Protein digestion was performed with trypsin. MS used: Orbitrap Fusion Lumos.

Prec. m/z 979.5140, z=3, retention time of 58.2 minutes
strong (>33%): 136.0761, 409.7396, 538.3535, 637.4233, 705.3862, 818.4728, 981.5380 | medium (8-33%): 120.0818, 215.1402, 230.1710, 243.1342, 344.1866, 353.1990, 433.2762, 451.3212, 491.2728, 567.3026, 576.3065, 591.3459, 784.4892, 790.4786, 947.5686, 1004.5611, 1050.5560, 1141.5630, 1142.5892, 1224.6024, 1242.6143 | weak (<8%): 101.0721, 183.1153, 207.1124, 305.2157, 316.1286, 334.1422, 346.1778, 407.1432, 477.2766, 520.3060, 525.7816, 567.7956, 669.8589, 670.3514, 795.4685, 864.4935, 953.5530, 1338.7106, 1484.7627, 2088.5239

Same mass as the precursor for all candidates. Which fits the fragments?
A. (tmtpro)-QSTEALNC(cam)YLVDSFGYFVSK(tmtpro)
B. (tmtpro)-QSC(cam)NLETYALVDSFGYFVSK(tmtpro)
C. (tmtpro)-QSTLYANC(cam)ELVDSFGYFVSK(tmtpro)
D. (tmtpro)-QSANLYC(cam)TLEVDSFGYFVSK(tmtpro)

D: (tmtpro)-QSANLYC(cam)TLEVDSFGYFVSK(tmtpro).

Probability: 99%
Peaks accounted for: 101.0721 [immonium Q], 120.0818 [immonium F], 136.0761 [immonium Y], 215.1402 [int(TL)], 243.1342 [int(LE)], 305.2157 [intact tag], 433.2762 [b1], 451.3212 [y1], 520.3060 [b2], 538.3535 [y2], 591.3459 [b3], 637.4233 [y3], 705.3862 [b4], 784.4892 [y4], 790.4786 [a5], 818.4728 [b5], 947.5686 [y5], 981.5380 [b6], 1004.5611 [y6], 1141.5630 [b7], 1224.6024 [b8-H2O], 1242.6143 [b8], 1484.7627 [b10]